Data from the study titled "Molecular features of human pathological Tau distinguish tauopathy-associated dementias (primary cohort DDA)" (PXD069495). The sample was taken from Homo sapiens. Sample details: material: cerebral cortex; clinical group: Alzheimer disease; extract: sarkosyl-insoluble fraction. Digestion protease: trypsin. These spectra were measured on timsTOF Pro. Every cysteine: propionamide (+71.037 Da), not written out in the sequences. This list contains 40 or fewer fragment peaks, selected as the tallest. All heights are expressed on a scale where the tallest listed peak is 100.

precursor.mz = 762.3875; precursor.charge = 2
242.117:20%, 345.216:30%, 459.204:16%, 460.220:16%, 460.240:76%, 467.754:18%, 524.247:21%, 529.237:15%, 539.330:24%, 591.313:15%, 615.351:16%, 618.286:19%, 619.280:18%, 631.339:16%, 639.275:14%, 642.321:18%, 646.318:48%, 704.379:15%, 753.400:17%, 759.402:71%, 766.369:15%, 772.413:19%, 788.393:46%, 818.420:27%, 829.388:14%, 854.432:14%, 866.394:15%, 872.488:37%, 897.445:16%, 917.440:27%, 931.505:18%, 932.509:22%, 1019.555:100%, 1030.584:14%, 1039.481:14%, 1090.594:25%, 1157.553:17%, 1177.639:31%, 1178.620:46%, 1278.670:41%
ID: ACTSAFLLWDPTK, 99%
Explained intensity: 43% | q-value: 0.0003 | Protein's organism: Homo sapiens | Stretches of unproven order: A1-C2, P11-K13
Marked peaks:
345.22 y3
460.24 y4
646.32 y5
759.40 y6
872.49 y7
1019.56 y8
1090.59 y9
1177.64 y10
1278.67 y11